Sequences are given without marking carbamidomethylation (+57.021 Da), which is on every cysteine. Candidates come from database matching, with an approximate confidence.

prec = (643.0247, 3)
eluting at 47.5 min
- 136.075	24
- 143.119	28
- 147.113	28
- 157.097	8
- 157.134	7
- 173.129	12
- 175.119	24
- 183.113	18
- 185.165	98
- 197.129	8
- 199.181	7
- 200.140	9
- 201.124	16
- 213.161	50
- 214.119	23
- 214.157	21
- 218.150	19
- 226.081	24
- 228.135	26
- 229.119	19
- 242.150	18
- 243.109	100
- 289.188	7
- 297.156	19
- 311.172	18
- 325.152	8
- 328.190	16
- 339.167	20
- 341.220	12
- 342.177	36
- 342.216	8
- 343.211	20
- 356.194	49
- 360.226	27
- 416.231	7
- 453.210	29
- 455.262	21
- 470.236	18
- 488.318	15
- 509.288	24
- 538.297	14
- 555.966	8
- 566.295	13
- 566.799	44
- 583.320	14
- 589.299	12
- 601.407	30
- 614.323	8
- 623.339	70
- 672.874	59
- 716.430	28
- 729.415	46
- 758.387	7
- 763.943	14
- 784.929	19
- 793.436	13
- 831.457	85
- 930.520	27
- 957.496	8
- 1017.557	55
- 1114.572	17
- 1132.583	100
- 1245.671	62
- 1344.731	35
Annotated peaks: 147.113 (y1) | 218.150 (y2) | 289.188 (y3) | 360.226 (y4) | 488.318 (y5) | 601.407 (y6) | 716.430 (y7) | 831.457 (y8) | 416.231 (y8++) | 930.520 (y9) | 1017.557 (y10) | 509.288 (y10++) | 1132.583 (y11) | 566.799 (y11++) | 1245.671 (y12) | 623.339 (y12++) | 1344.731 (y13) | 672.874 (y13++) | 729.415 (y14++) | 793.436 (y15++) | 228.135 (b3) | 342.177 (b4) | 470.236 (b5) | 583.320 (b6) | 201.124 (y2-NH3) | 342.216 (y4-H2O) | 1114.572 (y11-H2O) | 614.323 (y12-H2O++) | 784.929 (y15-NH3++) | 325.152 (b4-NH3) | 453.210 (b5-NH3) | 566.295 (b6-NH3) | 200.140 (a3) | 157.097 (internal GV) | 185.165 (internal IV-CO) | 213.161 (internal IV) | 214.119 (internal VN) | 214.157 (internal QI-CO) | 229.119 (internal ID) | 242.150 (internal QI) | 243.109 (internal NQ) | 328.190 (internal VID) | 341.220 (internal QIV) | 356.194 (internal NQI) | 455.262 (internal VNQI)
First choice: AGVNQIVIDSVDDLKAAAK, 99%
PTMs: none; Theoretical neutral mass: 1926.0422 Da; Explained intensity: 83%; Bond coverage: 16 of 18; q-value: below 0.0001; Precursor neutral mass: 1926.052 Da; Residues the ladder does not order: A1-V3

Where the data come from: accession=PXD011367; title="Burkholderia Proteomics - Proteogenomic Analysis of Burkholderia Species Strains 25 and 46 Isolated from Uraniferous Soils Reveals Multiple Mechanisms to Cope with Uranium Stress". The sample comes from Burkholderia sp. H5.7(2011). Sample details: strain: SRS-46; genome: SAMN08567954; material: cells; treatment: untreated (no uranium); dose: 0 µM uranium; time: 1 day; medium: 4 M medium with 0.04% yeast extract. The digest was prepared with trypsin. Source instrument: Q Exactive.